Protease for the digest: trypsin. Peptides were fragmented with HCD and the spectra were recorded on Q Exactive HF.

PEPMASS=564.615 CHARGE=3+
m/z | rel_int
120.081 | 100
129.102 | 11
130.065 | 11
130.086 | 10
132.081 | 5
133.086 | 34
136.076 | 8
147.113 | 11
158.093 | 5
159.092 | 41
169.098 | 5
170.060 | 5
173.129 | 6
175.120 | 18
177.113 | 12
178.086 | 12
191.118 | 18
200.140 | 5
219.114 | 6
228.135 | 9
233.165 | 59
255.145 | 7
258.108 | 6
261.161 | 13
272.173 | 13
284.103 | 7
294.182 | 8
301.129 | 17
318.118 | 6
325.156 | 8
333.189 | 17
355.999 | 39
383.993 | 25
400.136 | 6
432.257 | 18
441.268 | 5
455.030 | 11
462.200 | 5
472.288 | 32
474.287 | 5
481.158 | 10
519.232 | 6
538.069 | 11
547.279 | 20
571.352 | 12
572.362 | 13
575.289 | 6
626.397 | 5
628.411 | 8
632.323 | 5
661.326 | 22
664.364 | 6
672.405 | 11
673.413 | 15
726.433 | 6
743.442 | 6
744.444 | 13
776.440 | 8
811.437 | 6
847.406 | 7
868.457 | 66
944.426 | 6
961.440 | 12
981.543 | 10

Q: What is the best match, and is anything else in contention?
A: AFWNIVNWNDVSAR - confident, 99%

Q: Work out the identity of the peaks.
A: 120.081 = immonium F | 159.092 = immonium W | 661.326 = y6 | 547.279 = y5 | 175.120 = y1 | 432.257 = y4 | 191.118 = a2 | 333.189 = y3 | 961.440 = y8 | 847.406 = y7 | 944.426 = y8-17 | 219.114 = b2 | 519.232 = b4 | 632.323 = b5 | 158.093 = y1-17

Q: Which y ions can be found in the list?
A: y1, y3, y4, y5, y6, y7 and y8.

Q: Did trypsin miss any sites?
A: Zero.

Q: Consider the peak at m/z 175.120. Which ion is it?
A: m/z 175.120 represents y1, namely the last residue (R), charge 1+.

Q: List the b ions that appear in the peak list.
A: b2, b4 and b5.